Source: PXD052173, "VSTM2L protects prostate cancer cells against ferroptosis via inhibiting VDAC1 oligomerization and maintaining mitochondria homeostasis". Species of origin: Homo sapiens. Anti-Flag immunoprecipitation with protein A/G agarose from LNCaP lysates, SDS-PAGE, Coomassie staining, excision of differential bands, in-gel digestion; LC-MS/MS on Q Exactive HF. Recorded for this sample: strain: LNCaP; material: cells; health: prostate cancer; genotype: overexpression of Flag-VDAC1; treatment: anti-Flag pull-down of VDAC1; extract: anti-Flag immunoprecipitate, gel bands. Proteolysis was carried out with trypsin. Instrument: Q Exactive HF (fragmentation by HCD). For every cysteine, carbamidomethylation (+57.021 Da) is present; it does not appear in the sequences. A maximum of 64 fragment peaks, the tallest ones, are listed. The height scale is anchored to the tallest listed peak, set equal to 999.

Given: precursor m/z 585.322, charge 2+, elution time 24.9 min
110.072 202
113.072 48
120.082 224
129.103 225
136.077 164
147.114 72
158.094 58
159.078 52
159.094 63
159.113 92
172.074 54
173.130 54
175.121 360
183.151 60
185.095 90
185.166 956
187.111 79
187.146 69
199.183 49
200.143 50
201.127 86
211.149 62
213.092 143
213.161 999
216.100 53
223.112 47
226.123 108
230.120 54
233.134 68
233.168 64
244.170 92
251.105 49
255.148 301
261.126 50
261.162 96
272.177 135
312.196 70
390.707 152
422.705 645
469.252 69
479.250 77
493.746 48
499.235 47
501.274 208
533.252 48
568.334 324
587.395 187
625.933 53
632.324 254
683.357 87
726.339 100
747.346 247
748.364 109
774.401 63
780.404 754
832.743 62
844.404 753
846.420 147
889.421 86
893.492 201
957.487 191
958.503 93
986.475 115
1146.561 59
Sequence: IVLPDVM[Oxidation]NPR [0.99]
Modifications: oxidation on M7
Calculated mass: 1168.6274 Da
Matched intensity: 59%
Bonds covered: 7 of 9
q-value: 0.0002
Protein's organism: Homo sapiens
Order taken from the database: I1-V2, M7-N8
Annotated peaks: 175.12: y1 +R; 272.18: y2 +P; 533.25: y4 +M[Oxidation]N; 632.32: y5 +V; 747.35: y6 +D; 844.40: y7 +P; 422.71: y7(2+); 957.49: y8 +L; 479.25: y8(2+); 213.16: b2 +IV; 158.09: y1-NH3; 255.15: y2-NH3; 469.25: y4-CH4SO; 683.36: y6-CH4SO; 780.40: y7-CH4SO; 390.71: y7-CH4SO(2+); 893.49: y8-CH4SO; 185.17: a2